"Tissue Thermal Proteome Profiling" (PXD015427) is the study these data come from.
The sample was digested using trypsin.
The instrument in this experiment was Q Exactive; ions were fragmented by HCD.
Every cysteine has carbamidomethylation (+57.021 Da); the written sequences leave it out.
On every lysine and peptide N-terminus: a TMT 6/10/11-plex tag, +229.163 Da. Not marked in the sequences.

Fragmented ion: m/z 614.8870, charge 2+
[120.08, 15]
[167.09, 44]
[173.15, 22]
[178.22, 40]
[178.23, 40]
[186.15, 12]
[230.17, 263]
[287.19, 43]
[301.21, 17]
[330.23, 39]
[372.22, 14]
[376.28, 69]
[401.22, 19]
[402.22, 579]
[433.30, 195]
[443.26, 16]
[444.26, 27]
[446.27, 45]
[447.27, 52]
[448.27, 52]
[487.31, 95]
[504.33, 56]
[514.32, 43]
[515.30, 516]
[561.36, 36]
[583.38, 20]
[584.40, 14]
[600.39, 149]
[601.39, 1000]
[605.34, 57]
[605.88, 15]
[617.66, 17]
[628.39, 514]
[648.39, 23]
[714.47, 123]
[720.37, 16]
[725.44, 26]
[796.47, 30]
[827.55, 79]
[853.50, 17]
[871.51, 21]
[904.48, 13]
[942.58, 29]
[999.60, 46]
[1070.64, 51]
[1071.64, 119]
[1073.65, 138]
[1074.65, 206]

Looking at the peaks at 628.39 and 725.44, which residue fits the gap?
The gap amounts to 97.05; the matching residue is proline (P) at residue mass 97.05.

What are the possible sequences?
GDIIPAGK
ID confidence: 0.99

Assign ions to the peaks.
{"230.17": "whole tag", "287.19": "b1", "376.28": "y1", "402.22": "b2", "433.30": "y2", "487.31": "a3", "504.33": "y3", "515.30": "b3", "583.38": "y4-H2O", "600.39": "a4", "601.39": "y4", "605.88": "precursor-H2O 2+", "628.39": "b4", "714.47": "y5", "725.44": "b5", "796.47": "b6", "827.55": "y6", "853.50": "b7", "942.58": "y7"}

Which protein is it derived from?
Zonadhesin (Zan, A0A8I6G404), residues 5627 to 5634.

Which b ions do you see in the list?
b1, b2, b3, b4, b5, b6 and b7.

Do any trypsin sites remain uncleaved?
It has none.

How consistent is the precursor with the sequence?
The expected m/z is 614.8869, making the error +0.1 ppm.